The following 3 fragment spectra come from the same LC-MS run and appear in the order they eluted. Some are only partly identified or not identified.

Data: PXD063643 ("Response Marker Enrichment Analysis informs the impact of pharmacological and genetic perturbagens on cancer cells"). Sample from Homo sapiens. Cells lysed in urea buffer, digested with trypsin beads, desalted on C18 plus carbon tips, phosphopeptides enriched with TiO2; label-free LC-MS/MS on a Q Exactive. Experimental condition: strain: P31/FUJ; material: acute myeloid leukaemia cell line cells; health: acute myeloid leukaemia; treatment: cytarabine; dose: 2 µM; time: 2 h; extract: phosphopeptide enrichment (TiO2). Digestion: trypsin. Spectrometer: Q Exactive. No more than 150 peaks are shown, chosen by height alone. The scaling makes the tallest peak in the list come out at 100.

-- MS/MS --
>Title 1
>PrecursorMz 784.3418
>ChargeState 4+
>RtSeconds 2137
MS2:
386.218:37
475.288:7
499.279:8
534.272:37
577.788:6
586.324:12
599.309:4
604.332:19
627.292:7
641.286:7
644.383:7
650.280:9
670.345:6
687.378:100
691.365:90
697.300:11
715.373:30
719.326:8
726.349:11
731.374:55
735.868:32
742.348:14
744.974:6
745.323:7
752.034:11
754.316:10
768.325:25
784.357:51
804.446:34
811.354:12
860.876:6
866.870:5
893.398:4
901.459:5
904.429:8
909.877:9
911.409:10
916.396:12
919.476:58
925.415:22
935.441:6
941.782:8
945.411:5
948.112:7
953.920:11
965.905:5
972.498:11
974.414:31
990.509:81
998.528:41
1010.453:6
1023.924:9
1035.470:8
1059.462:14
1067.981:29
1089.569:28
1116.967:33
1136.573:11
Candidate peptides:
1. VESEES(ph)GDEEGKKHSS(ph)GIVADLSEQSLK, probability 20%
2. VESEES(ph)GDEEGKKHS(ph)SGIVADLSEQSLK, probability 15%
3. VES(ph)EESGDEEGKKHSS(ph)GIVADLSEQSLK, probability 15%
4. VES(ph)EESGDEEGKKHS(ph)SGIVADLSEQSLK, probability 15%
Positional isomers that this scan does not fully resolve.
Explained peaks, assuming the first:
475.288,y4+
586.324,y5-H2O+
604.332,y5+
691.365,y6+
804.446,y7+
901.459,y8-H2O+
919.476,y8+
972.498,y9-H2O+
974.414,b18-H3PO4++
990.509,y9+
1023.924,b19-H3PO4++
1059.462,b20-H3PO4++
1089.569,y10+
1116.967,b21-H3PO4++

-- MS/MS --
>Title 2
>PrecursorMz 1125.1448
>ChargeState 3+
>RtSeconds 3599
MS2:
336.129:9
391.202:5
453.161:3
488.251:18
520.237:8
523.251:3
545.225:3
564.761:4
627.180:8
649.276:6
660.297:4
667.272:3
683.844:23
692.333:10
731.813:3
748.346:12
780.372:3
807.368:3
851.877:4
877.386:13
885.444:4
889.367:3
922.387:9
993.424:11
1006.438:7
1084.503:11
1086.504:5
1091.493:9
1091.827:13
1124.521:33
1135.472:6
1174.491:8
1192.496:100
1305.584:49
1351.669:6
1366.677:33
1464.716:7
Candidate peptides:
1. S(ph)QLQALHIGLDSSSIGS(ph)GPGDAEADDGFPESR, probability 15%
2. S(ph)QLQALHIGLDSSS(ph)IGSGPGDAEADDGFPESR, probability 10%
3. S(ph)QLQALHIGLDSS(ph)SIGSGPGDAEADDGFPESR, probability 10%
4. S(ph)QLQALHIGLDS(ph)SSIGSGPGDAEADDGFPESR, probability 5%
Positional isomers that this scan does not fully resolve.
Explained peaks, assuming the first:
391.202,y3+
488.251,y4+
692.333,y6+
731.813,y14++
807.368,y7+
922.387,y8+
993.424,y9+

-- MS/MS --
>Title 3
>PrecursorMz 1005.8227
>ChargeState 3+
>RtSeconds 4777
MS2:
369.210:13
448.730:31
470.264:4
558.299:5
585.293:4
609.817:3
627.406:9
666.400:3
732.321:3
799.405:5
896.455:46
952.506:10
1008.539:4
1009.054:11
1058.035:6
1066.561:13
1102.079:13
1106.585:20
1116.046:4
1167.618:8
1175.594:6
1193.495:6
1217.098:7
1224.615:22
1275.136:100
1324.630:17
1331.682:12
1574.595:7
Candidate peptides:
1. (ac)-AAAITDMADLEELSRLS(ph)PLPPGSPGSAAR, probability 85%
2. (ac)-AAAITDMADLEELS(ph)RLSPLPPGSPGSAAR, probability 5%
Positional isomers that this scan does not fully resolve.
Explained peaks, assuming the first:
369.210,b4+
448.730,y10++
470.264,b5+
558.299,y6+
585.293,b6+
799.405,y9+
896.455,y10+
1008.539,y20-H3PO4++
1106.585,y12+
1175.594,y13-H3PO4+
1224.615,y24-H3PO4++
1275.136,y25-H3PO4++
1331.682,y26-H3PO4++